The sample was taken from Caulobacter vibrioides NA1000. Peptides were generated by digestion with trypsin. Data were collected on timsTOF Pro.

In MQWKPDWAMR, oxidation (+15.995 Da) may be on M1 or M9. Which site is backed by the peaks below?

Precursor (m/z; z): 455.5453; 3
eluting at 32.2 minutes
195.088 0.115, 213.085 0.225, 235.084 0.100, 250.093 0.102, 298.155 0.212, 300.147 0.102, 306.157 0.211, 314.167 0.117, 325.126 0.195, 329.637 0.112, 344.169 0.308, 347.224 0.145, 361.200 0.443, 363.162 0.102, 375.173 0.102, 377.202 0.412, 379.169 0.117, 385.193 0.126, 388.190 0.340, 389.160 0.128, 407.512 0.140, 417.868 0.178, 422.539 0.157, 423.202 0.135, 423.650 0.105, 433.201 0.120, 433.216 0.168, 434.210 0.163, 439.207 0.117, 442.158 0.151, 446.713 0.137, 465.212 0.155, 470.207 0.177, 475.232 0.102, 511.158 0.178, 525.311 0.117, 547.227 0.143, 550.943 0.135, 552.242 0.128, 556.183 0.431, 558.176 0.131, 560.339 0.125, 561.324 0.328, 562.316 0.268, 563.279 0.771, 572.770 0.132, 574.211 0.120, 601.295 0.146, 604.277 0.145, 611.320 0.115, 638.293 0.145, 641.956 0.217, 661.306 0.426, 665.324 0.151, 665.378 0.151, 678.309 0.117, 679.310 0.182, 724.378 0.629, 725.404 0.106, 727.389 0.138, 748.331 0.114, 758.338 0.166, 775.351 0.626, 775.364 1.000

y3+ at 377.202, y4+ at 563.279 and y6+ at 775.351 can be matched with the modification on M1, but not with it on M9. The peptide is M(+15.99)QWKPDWAMR, with the modification on M1.

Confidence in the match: secure
Identified fragments:
- y2+, 306.157
- y3+, 377.202
- y4+, 563.279
- y5+, 678.309
- y6+, 775.351
- b5++, 344.169
- y6-NH3+, 758.338
- y6-H2O++, 379.169
- int PDWA, 470.207